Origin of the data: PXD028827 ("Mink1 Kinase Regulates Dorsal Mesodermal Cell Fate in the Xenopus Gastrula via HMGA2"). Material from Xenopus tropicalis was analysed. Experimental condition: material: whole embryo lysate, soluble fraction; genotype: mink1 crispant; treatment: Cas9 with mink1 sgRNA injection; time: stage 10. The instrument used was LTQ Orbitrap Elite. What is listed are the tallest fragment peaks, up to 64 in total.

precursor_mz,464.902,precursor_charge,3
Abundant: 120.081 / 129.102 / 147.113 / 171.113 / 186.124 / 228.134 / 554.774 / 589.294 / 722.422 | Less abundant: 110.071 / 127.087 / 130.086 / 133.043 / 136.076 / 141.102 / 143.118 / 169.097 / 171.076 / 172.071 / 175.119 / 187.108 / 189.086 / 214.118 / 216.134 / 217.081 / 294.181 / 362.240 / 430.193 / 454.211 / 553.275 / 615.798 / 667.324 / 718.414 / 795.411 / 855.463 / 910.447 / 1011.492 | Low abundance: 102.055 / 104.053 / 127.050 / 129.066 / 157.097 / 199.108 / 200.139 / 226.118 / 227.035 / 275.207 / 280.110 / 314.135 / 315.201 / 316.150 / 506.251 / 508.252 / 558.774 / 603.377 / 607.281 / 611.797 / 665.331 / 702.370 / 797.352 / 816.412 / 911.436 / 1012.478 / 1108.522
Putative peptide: LGNPTDKNVC(cam)FK
Reliability: 0.99
Alternative assignments: none in contention
Modified residues: carbamidomethylation on C10; Intensity explained: 42%; Neutral mass: 1391.684 Da
Assignments:
- 120.081: immonium F
- 129.102: y1-H2O+
- 130.086: y1-NH3+
- 133.043: immonium C(cam)
- 143.118: a2+
- 147.113: y1+
- 171.113: b2+
- 294.181: y2+
- 314.135: internal PTD
- 454.211: y3+
- 506.251: y8++
- 553.275: y4+
- 554.774: y9++
- 611.797: y10++
- 667.324: y5+
- 795.411: y6+
- 910.447: y7+
- 911.436: y7+ iso1
- 1011.492: y8+